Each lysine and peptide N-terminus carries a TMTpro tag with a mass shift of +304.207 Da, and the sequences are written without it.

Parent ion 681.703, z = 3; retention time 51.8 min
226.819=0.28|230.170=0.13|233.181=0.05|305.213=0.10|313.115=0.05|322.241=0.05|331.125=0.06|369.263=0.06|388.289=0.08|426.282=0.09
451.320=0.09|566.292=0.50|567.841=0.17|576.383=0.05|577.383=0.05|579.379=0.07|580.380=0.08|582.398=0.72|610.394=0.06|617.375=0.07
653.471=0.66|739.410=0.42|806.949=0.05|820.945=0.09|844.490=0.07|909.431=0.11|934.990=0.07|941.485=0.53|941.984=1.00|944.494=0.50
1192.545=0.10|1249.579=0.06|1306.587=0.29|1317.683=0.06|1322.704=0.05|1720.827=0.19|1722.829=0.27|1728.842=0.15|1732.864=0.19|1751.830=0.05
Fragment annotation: cleaved tag = 305.213, b_1++ = 369.263, b_3++ = 426.282, y_4 = 566.292, b_6++ = 567.841, b_7++ = 617.375, b_9++ = 739.410, b_10++ = 820.945, y_7 = 909.431, b_12++ = 934.990, y_10 = 1192.545, y_12 = 1306.587
What it could be:
#1 KGGPGEVEDYVER | 99%
Elemental formula: C77[13C]14H145N19[15N]4O29
Calculated mass: 2042.0930 Da
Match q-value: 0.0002
Order not fixed by the main ion series: P4-E6, E8-D9, V11-E12

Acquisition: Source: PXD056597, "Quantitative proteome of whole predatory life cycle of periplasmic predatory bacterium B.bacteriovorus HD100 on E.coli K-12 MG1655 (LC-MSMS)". organism=Bdellovibrio bacteriovorus HD100. Conditions of this sample: strain: HD100 and K-12 MG1655; material: cell pellet; genotype: wild type; medium: Ca/HEPES buffer. The proteins underwent trypsin digestion. MS instrument: Orbitrap Fusion Lumos.